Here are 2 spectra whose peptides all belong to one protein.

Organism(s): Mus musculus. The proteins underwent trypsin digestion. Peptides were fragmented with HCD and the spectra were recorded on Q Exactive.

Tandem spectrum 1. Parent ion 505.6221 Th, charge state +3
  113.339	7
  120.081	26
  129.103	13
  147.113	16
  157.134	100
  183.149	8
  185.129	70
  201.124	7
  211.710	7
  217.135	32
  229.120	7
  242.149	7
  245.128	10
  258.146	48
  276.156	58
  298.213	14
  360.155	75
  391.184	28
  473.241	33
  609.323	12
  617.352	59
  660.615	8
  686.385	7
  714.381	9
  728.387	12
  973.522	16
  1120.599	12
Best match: AILPFDLQIIDEK - secure
Ion assignments:
157.134	a2
360.155	int. PFD
185.129	b2
617.352	y5
276.156	y2
258.146	y2-H2O
473.241	int. LPFD
217.135	int. PF-CO
391.184	y3
120.081	immonium F
973.522	y8
147.113	y1
298.213	b3
129.103	y1-H2O
609.323	y10^2+
1120.599	y9
728.387	y6-NH3
245.128	int. PF
714.381	int. PFDLQI
242.149	int. LQ
229.120	int. DL
201.124	int. DL-CO

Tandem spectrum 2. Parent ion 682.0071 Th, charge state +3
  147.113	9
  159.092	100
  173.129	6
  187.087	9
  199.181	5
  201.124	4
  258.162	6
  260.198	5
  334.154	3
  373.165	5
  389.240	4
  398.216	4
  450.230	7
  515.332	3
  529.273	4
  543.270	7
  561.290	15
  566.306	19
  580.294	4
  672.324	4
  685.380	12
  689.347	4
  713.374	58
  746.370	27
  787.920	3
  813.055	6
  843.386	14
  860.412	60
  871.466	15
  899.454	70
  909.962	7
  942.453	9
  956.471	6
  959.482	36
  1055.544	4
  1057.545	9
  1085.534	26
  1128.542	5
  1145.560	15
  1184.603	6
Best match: RGPSPAFWWVNGQGDEIK - secure
Ion assignments:
159.092	immonium W
899.454	b8
860.412	y8
713.374	b7
959.482	y9
746.370	y7
1085.534	b9
566.306	b6
561.290	y5
1145.560	y10
843.386	y8-NH3
685.380	a7
942.453	y9-NH3
147.113	y1
1057.545	a9
543.270	b9^2+
450.230	b8^2+
1184.603	b10
1128.542	y10-NH3
260.198	y2
373.165	int. WW
389.240	y3
689.347	y6
398.216	b4
672.324	y6-NH3
334.154	int. FW

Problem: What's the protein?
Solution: Acyl-coenzyme A synthetase ACSM1, mitochondrial (Acsm1, Q91VA0).

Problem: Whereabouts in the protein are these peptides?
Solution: RGPSPAFWWVNGQGDEIK (64-81), AILPFDLQIIDEK (388-400).

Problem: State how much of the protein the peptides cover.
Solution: Of the 573 residues in the protein, the peptides cover 31, or 5%.